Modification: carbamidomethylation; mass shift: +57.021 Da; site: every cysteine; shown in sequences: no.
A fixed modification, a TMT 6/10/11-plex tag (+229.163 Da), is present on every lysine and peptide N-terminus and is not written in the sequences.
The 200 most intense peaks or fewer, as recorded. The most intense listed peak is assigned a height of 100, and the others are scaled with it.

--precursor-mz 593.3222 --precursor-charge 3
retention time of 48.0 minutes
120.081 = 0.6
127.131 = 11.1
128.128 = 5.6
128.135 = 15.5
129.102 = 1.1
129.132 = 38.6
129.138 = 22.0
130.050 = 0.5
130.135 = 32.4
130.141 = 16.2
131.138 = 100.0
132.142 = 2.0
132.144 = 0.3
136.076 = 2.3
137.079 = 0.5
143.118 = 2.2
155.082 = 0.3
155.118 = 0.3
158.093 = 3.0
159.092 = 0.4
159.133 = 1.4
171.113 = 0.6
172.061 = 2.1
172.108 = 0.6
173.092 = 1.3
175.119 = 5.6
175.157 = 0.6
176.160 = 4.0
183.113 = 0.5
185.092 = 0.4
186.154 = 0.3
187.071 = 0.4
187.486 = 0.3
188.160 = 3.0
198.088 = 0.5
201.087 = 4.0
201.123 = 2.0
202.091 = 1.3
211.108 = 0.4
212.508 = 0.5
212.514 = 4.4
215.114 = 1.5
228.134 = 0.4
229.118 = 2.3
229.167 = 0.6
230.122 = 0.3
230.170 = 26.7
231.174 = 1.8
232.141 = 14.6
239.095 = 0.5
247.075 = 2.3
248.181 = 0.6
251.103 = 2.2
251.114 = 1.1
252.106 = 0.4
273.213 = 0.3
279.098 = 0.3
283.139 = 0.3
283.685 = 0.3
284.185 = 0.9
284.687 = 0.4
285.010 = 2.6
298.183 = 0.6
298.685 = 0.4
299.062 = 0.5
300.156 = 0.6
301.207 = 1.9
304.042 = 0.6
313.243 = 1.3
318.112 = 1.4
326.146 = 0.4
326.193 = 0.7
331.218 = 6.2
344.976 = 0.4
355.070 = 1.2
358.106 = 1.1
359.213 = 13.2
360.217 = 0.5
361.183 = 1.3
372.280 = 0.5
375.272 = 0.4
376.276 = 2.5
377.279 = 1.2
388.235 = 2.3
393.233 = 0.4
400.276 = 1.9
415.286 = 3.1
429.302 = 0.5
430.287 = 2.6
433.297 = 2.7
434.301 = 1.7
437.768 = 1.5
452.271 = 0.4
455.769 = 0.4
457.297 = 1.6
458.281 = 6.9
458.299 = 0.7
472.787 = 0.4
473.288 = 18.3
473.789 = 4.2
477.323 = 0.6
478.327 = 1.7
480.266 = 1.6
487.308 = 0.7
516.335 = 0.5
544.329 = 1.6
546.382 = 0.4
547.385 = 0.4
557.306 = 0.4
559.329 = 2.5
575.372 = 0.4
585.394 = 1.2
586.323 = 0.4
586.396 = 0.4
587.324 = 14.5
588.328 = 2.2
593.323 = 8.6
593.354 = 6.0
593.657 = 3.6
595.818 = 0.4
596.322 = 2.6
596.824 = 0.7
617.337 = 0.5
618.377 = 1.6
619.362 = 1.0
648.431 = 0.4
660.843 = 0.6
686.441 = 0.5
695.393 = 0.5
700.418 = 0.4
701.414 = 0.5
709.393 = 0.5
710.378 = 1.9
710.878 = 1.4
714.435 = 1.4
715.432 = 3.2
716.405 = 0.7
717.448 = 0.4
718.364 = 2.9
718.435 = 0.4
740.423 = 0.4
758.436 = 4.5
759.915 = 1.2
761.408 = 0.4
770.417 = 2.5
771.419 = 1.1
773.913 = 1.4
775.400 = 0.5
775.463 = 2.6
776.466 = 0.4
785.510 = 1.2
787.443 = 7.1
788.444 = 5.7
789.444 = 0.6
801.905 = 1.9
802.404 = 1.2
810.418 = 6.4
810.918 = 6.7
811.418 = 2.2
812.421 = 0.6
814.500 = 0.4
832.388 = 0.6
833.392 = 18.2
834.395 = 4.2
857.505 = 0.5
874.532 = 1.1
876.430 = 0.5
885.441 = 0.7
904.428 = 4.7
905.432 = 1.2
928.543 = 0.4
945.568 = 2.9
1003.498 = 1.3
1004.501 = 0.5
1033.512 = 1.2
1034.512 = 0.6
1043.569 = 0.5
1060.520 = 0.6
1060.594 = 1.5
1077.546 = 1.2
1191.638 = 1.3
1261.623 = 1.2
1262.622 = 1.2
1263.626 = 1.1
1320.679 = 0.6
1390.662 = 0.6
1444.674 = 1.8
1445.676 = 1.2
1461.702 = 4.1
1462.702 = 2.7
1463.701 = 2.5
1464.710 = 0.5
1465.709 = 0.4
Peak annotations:
  127.13 reporter ion
  128.13 reporter ion
  128.14 reporter ion
  129.13 reporter ion
  129.14 reporter ion
  130.14 reporter ion
  130.14 reporter ion
  131.14 reporter ion
  132.14 reporter ion iso1
  143.12 int AV-CO
  158.09 y1-NH3
  171.11 int AV
  175.12 y1
  187.07 int DA
  201.12 int VE-CO
  211.11 int VE-H2O
  215.11 y2-NH3
  228.13 int AVG
  229.12 int VE
  230.12 int VE iso1
  230.17 cleaved tag
  231.17 cleaved tag iso1
  232.14 y2
  247.08 int MD
  318.11 int MDA
  331.22 a1
  359.21 b1
  360.22 b1 iso1
  361.18 y3
  388.24 y5^2+
  415.29 int GK
  430.29 a2
  437.77 y6^2+
  458.28 b2
  473.29 y7^2+
  473.79 y7^2+ iso1
  487.31 int KE
  544.33 int GKE
  559.33 a3
  585.39 int AVGK
  586.40 int AVGK iso1
  587.32 b3
  588.33 b3 iso1
  593.32 precursor^3+
  593.66 precursor^3+ iso1
  596.32 y9^2+
  596.82 y9^2+ iso1
  660.84 y10^2+
  701.41 y4-NH3
  709.39 b9^2+
  710.38 y11^2+
  710.88 y11^2+ iso1
  718.36 b4
  718.44 y4
  758.44 y5-NH3
  773.91 b10^2+
  775.46 y5
  776.47 y5 iso1
  833.39 b5
  834.40 b5 iso1
  857.51 y6-NH3
  874.53 y6
  876.43 a6
  904.43 b6
  905.43 b6 iso1
  928.54 y7-NH3
  945.57 y7
  1003.50 b7
  1004.50 b7 iso1
  1043.57 y8-NH3
  1060.52 b8
  1060.59 y8
  1191.64 y9
  1320.68 y10
Peptide: EVEMDAVGKEGR
Posterior probability: 99%
Chemical formula: C69[13C]8H130N18[15N]2O25S
Cleavages seen: 11 of 11
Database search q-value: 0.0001
Protein: Carbamoyl-phosphate synthase [ammonia], mitochondrial (Cps1, Q8C196)
Organism: Mus musculus
Order taken from the database: none

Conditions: Derived from Mus musculus. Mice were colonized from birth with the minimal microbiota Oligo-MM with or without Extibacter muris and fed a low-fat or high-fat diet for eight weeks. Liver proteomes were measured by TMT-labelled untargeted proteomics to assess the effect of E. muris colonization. Recorded for this sample: material: liver. Digestion: trypsin. These spectra were measured on Q Exactive HF.